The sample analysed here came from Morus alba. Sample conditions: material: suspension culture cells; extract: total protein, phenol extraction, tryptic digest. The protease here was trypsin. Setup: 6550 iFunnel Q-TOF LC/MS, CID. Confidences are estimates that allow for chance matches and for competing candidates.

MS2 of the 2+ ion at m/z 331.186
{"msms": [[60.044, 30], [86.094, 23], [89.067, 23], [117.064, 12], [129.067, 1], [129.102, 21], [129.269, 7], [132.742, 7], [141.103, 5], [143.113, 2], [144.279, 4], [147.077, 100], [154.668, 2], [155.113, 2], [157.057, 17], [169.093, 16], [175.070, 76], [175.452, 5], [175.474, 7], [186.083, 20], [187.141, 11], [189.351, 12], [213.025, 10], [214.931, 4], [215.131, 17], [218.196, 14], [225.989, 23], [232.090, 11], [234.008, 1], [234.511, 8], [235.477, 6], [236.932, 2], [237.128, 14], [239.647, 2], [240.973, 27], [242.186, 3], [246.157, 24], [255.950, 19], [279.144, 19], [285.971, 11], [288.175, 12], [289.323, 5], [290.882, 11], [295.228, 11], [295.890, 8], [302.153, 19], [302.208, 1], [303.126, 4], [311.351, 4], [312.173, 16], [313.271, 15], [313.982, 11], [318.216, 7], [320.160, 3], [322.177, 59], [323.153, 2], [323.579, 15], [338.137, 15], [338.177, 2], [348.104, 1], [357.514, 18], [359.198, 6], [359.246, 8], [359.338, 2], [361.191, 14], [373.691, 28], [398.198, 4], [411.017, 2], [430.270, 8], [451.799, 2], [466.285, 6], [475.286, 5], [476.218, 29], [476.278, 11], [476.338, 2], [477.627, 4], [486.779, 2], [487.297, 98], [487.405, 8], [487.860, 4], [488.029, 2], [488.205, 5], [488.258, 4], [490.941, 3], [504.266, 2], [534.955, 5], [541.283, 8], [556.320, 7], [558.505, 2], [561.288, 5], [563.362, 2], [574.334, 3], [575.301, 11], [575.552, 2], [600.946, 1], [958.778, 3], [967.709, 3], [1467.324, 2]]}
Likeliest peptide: SSGAIAR
Certainty: 95%
Mods: none
Monoisotopic mass: 660.3555 Da
Protein: 40S ribosomal protein S19-1 (L484_021008, W9QIN8)
Location: 96-102
Neutral mass: 660.357 Da
Residues whose order the peaks leave open: A6-R7
Interpreted peaks: 246.157 -> y2, 359.246 -> y3, 430.270 -> y4, 487.297 -> y5, 574.334 -> y6, 175.070 -> b2, 232.090 -> b3, 303.126 -> b4, 556.320 -> y6-18, 398.198 -> b5-18, 60.044 -> a1, 147.077 -> a2, 322.177 -> p-18^2, 86.094 -> L/I immonium